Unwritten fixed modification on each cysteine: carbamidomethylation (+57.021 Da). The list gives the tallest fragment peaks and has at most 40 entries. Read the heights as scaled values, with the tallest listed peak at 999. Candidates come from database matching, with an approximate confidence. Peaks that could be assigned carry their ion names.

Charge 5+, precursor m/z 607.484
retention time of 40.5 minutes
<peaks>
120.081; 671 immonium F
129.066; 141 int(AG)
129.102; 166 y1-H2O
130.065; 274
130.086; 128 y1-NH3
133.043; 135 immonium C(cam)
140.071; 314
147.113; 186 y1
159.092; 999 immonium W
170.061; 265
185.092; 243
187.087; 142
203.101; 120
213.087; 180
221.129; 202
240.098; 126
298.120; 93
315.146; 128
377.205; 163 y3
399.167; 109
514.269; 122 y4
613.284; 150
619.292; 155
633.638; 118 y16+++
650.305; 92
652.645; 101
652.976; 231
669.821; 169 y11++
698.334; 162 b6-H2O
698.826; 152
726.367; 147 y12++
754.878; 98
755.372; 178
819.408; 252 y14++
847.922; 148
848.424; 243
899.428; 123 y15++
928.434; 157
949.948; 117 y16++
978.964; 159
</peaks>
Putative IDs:
1) KSNWEAGNTFTCSVLHEGLHNHHTEK (0.90)
Monoisotopic mass: 3032.3948 Da
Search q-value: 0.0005

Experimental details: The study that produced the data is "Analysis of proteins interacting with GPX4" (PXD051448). The analysed material came from Homo sapiens. Experimental condition: strain: A375; material: cell lysate; genotype: overexpression of Flag-GPX4; extract: anti-Flag immunoprecipitation. The protein sample was treated with trypsin for digestion. The instrument in this experiment was LTQ Orbitrap; ions were fragmented by HCD.